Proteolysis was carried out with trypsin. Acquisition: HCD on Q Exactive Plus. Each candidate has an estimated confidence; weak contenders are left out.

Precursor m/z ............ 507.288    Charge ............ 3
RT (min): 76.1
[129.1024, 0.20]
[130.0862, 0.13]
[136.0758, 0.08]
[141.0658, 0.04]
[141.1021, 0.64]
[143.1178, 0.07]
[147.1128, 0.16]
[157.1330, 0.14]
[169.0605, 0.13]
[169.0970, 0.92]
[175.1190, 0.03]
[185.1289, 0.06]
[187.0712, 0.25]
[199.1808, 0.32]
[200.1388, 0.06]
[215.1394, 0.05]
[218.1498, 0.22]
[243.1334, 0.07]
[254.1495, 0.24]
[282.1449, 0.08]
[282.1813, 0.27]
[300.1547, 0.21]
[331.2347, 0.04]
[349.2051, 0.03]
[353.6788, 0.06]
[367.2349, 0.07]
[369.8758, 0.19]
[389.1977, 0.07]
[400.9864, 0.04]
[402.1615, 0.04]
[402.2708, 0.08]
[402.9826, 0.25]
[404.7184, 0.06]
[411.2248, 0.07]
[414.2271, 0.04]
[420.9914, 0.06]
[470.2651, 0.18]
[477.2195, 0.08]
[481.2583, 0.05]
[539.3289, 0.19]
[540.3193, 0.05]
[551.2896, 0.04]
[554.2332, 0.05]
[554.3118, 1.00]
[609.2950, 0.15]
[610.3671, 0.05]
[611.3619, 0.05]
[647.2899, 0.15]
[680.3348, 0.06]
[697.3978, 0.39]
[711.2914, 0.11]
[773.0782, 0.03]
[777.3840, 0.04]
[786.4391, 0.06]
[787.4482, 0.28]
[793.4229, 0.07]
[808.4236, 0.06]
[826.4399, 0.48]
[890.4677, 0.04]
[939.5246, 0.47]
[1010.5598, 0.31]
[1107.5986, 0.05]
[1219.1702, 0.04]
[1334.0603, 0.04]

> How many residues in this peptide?
Residues: 15.

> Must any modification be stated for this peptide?
None.

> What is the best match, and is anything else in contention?
EGILPAIESAHALAK
Certainty: 0.99

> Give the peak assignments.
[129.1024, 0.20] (y1-H2O)
[130.0862, 0.13] (y1-NH3)
[136.0758, 0.08] (unknown)
[141.0658, 0.04] (unknown)
[141.1021, 0.64] (internal-PA-CO)
[143.1178, 0.07] (unknown)
[147.1128, 0.16] (y1)
[157.1330, 0.14] (internal-AI-CO)
[169.0605, 0.13] (b2-H2O)
[169.0970, 0.92] (internal-PA)
[175.1190, 0.03] (unknown)
[185.1289, 0.06] (internal-AI)
[187.0712, 0.25] (b2)
[199.1808, 0.32] (unknown)
[200.1388, 0.06] (y2-H2O)
[215.1394, 0.05] (internal-IE-CO)
[218.1498, 0.22] (y2)
[243.1334, 0.07] (internal-IE)
[254.1495, 0.24] (unknown)
[282.1449, 0.08] (b3-H2O)
[282.1813, 0.27] (internal-LPA)
[300.1547, 0.21] (b3)
[331.2347, 0.04] (y3)
[349.2051, 0.03] (y7^2)
[353.6788, 0.06] (unknown)
[367.2349, 0.07] (unknown)
[369.8758, 0.19] (unknown)
[389.1977, 0.07] (unknown)
[400.9864, 0.04] (unknown)
[402.1615, 0.04] (unknown)
[402.2708, 0.08] (y4)
[402.9826, 0.25] (unknown)
[404.7184, 0.06] (y8-H2O^2)
[411.2248, 0.07] (internal-PAIE)
[414.2271, 0.04] (unknown)
[420.9914, 0.06] (unknown)
[470.2651, 0.18] (y9^2)
[477.2195, 0.08] (unknown)
[481.2583, 0.05] (unknown)
[539.3289, 0.19] (y5)
[540.3193, 0.05] (unknown)
[551.2896, 0.04] (unknown)
[554.2332, 0.05] (unknown)
[554.3118, 1.00] (y11^2)
[609.2950, 0.15] (unknown)
[610.3671, 0.05] (y6)
[611.3619, 0.05] (unknown)
[647.2899, 0.15] (unknown)
[680.3348, 0.06] (unknown)
[697.3978, 0.39] (y7)
[711.2914, 0.11] (unknown)
[773.0782, 0.03] (unknown)
[777.3840, 0.04] (unknown)
[786.4391, 0.06] (unknown)
[787.4482, 0.28] (unknown)
[793.4229, 0.07] (unknown)
[808.4236, 0.06] (y8-H2O)
[826.4399, 0.48] (y8)
[890.4677, 0.04] (unknown)
[939.5246, 0.47] (y9)
[1010.5598, 0.31] (y10)
[1107.5986, 0.05] (unknown)
[1219.1702, 0.04] (unknown)
[1334.0603, 0.04] (unknown)

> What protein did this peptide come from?
Tryptophan synthase beta chain (trpB, P07600, Bacillus subtilis), residues 345 to 359.

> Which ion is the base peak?
Assignment for m/z 554.3118: y11^2, i.e. the last 11 residues (PAIESAHALAK), charge 2+.

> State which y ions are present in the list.
y1, y2, y3, y4, y5, y6, y7, y8, y9, y10 and y11.

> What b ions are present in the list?
b2 and b3.